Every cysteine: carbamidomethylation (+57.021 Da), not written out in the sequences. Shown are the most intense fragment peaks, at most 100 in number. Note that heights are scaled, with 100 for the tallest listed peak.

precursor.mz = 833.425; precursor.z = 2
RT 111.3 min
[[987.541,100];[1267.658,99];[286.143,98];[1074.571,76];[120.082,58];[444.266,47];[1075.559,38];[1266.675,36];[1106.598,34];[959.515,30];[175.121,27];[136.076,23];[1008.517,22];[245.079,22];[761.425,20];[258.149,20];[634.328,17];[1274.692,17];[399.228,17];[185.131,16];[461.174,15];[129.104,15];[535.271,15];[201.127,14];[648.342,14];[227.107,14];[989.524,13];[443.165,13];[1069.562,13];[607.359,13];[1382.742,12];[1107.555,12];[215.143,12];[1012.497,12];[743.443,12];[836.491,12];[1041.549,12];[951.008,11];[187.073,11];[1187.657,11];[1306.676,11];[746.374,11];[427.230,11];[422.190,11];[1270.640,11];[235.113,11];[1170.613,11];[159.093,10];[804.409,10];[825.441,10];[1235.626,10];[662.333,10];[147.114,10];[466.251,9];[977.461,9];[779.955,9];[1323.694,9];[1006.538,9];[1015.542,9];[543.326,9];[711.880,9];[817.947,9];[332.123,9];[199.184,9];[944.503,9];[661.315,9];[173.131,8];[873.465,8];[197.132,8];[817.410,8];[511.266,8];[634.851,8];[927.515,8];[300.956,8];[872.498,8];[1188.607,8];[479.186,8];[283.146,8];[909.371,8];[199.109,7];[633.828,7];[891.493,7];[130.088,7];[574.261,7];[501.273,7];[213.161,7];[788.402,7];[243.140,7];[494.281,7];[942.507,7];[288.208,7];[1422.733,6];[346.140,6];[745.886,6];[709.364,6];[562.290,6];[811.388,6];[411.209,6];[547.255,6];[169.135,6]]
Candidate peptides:
1. EDFSLSPEIILSCR (confidence 0.99)
Monoisotopic mass: 1664.8080 Da; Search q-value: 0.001; From protein: Golgi apparatus protein 1 (GLG1, Q92896); Residues: 432-445; Species: Homo sapiens; Precursor neutral mass: 1664.835 Da; Specificity: one end was not made by the enzyme; Order taken from the database: E1-D2, P7-I10, S12-C13
Marked peaks: 987.541 -> y8+ | 1074.571 -> y9+ | 120.082 -> F immonium | 175.121 -> y1+ | 245.079 -> b2+ | 1274.692 -> y11+ | 461.174 -> b4-H2O+ | 535.271 -> y4+ | 1187.657 -> y10+ | 422.190 -> y3+ | 873.465 -> y7-NH3+ | 479.186 -> b4+ | 574.261 -> b5-H2O+

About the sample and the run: The sample derives from Homo sapiens. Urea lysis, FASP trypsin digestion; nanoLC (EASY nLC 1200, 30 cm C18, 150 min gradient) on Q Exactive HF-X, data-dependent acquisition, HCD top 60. Protease for the digest: trypsin. The experiment used HCD for fragmentation.